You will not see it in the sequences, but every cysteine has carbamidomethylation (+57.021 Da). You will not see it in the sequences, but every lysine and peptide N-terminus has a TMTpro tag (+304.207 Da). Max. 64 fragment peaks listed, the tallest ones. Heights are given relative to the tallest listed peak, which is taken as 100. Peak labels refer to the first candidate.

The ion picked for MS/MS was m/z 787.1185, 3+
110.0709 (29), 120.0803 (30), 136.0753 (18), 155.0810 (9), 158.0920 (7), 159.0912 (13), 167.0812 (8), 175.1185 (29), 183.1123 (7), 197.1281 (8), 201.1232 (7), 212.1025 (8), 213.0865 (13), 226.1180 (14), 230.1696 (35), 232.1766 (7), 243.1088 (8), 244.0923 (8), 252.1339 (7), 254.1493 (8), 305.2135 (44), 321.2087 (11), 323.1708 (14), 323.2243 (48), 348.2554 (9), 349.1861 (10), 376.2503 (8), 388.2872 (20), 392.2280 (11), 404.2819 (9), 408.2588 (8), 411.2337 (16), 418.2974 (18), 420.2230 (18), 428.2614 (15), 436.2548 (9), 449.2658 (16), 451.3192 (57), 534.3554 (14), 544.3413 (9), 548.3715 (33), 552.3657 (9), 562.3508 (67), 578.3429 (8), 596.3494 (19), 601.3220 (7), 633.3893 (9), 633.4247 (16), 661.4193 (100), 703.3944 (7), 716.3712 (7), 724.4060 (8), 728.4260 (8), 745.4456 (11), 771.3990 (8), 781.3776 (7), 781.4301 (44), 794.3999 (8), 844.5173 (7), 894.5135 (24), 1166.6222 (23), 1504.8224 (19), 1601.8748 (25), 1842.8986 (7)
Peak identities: 158.0920: y1-NH3+ | 175.1185: y1+ | 226.1180: PGA internal | 252.1339: PPG internal | 254.1493: PGV internal | 305.2135: intact tag | 323.1708: PPGA internal | 349.1861: PPPG internal | 411.2337: y4-NH3+ | 420.2230: PPPGA internal | 428.2614: y4+ | 436.2548: PPGAL internal | 449.2658: b2+ | 534.3554: a3+ | 544.3413: b3-H2O+ | 562.3508: b3+ | 596.3494: y6+ | 633.4247: a4+ | 661.4193: b4+ | 724.4060: y8+ | 781.4301: y9+ | 894.5135: y10+ | 1166.6222: y14+ | 1504.8224: y18+ | 1601.8748: y19+
Leading candidate: GSLVPPPGALGGSALGGAPAPGVR [99%]
Modified residues: only the fixed ones | Matched intensity: 51% | Protein match: MAP kinase-activated protein kinase 3 (Mapkapk3, Q3UMW7) | Protein positions: 10-33 | Neutral mass: 2358.334 Da

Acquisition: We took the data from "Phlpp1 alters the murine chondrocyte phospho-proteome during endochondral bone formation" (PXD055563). The biological material was derived from Mus musculus. Recorded for this sample: material: chondrocytes; extract: total protein (unenriched); fraction: 12. Protease for the digest: trypsin. The mass spectrometer was Orbitrap Fusion Lumos.